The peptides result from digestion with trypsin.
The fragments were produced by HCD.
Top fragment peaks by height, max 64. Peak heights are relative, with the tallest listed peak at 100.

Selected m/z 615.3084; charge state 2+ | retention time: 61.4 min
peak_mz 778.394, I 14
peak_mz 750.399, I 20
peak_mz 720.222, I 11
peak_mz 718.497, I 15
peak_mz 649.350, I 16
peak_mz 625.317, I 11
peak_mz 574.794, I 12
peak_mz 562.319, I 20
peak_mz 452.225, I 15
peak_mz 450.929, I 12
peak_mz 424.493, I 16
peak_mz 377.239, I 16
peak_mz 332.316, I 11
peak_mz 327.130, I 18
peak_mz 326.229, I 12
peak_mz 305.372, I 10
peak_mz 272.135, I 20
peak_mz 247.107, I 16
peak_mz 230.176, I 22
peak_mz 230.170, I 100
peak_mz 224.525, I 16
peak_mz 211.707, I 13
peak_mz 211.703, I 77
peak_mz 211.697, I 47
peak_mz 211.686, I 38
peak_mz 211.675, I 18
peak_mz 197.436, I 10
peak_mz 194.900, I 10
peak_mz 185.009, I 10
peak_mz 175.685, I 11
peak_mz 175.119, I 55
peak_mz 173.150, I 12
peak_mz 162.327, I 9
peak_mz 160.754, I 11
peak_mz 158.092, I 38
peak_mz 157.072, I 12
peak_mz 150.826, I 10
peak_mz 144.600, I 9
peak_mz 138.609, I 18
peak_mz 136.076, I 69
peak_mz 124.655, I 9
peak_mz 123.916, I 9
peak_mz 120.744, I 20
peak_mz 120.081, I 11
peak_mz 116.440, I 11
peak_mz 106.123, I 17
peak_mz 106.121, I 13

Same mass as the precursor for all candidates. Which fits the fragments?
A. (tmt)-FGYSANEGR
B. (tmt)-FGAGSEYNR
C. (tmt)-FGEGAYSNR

(B)
The matched b and y ions number 2 for A, 6 for B and 2 for C.

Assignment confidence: 0.98
Annotation: 120.081 (imm(F)) | 136.076 (imm(Y)) | 158.092 (y1-17) | 175.119 (y1) | 230.170 (whole tag) | 272.135 (y2-17) | 377.239 (b1) | 452.225 (y3) | 562.319 (b4) | 649.350 (b5) | 750.399 (a6) | 778.394 (b6)